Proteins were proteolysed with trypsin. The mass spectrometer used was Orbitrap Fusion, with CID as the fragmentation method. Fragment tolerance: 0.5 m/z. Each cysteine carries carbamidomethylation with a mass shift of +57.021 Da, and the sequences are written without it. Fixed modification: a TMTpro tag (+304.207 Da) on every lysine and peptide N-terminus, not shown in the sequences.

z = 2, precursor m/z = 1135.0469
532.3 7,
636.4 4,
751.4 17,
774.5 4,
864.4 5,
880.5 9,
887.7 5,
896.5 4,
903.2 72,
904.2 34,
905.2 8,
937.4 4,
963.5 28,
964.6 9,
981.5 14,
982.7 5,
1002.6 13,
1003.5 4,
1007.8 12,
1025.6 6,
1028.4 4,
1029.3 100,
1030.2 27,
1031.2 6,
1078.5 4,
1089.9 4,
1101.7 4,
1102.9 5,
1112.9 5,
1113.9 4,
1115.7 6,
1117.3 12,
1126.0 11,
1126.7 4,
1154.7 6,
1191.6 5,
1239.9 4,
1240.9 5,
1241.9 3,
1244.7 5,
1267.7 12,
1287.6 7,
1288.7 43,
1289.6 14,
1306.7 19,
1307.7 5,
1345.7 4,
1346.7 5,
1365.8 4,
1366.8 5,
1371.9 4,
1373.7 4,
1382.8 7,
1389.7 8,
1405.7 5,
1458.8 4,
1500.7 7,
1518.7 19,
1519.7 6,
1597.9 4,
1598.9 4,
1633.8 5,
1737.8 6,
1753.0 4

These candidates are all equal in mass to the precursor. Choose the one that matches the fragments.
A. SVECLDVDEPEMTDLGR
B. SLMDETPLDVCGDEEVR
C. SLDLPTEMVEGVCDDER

Candidate B: SLMDETPLDVCGDEEVR.

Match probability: 99%
What each peak is:
1288.7 y11
963.5 y8 or b6-18
1306.7 b9
1518.7 y13
751.4 b4
981.5 b6
1289.6 y11+i
1126.0 precursor-18(2+)
880.5 b5
1389.7 y12
532.3 y4
1500.7 y13-18
1737.8 b13
1519.7 y13+i
864.4 y7
1191.6 y10
1405.7 b10
1307.7 b9+i
1633.8 y14
636.4 b3